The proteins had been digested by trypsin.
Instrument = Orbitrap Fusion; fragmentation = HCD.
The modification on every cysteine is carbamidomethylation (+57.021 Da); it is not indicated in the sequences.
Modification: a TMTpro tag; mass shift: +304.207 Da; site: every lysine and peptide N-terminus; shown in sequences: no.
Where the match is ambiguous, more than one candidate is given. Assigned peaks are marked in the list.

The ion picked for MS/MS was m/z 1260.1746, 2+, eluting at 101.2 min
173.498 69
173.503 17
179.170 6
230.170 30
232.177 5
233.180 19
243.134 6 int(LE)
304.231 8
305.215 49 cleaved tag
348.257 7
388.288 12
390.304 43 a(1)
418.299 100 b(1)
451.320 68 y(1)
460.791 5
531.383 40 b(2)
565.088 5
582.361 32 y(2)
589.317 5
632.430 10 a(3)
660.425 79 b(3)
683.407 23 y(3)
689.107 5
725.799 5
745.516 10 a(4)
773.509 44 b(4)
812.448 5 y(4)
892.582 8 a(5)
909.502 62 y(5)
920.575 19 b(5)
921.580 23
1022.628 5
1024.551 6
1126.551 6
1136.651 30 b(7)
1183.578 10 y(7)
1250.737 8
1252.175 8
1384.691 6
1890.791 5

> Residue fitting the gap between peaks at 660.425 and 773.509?
The match is leucine or isoleucine (L/I): gap 113.084, residue mass 113.084.

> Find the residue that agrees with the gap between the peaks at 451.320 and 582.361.
The spacing comes out at 131.041. That corresponds to methionine (M), residue mass 131.040.

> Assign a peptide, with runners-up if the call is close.
  LLELFTDLSCNPETMK (99%)

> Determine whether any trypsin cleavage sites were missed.
No, none.

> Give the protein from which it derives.
BRO1 domain-containing protein BROX (Brox, Q4V8K5), residues 43 to 58.